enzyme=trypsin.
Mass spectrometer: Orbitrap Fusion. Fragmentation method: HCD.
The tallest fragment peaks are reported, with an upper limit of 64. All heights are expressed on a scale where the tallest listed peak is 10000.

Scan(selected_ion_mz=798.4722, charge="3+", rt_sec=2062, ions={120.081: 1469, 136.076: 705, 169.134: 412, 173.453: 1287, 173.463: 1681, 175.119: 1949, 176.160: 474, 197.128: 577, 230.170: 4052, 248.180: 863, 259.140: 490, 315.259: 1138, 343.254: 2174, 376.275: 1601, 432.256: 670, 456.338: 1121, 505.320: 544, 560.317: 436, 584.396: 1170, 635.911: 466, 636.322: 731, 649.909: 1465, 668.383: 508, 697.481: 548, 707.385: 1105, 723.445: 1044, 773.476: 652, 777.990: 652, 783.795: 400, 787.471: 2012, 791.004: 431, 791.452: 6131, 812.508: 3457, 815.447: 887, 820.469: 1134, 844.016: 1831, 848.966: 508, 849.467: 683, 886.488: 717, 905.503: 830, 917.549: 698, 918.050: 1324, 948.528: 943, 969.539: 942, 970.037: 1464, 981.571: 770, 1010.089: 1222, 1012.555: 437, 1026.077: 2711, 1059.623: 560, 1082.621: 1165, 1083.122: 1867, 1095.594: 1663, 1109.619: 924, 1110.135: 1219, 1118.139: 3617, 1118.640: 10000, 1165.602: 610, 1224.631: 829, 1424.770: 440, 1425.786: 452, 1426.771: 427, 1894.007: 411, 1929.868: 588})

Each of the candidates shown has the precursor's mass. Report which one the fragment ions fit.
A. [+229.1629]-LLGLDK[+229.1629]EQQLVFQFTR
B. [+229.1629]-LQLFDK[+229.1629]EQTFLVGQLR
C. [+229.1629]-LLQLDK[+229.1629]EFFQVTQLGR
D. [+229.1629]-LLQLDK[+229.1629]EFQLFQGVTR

D, which is [+229.1629]-LLQLDK[+229.1629]EFQLFQGVTR.

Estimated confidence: secure
Fragment matches:
120.081,imm(F)
175.119,y1+
230.170,tag ion
259.140,y2-NH3+
315.259,a1+
343.254,b1+
432.256,y4+
456.338,b2+
560.317,y5+
584.396,b3+
649.909,b7++
697.481,b4+
707.385,y6+
723.445,b8++
787.471,b9++
791.452,y11++
812.508,b5+
820.469,y7+
844.016,b10++
848.966,y12++
849.467,y12++ 13C
905.503,y13++
917.549,b11++
918.050,b11++ 13C
948.528,y8+
969.539,y14++
970.037,y14++ 13C
981.571,b12++
1010.089,b13++
1026.077,y15++
1059.623,b14++
1095.594,y9+
1110.135,b15++
1224.631,y10+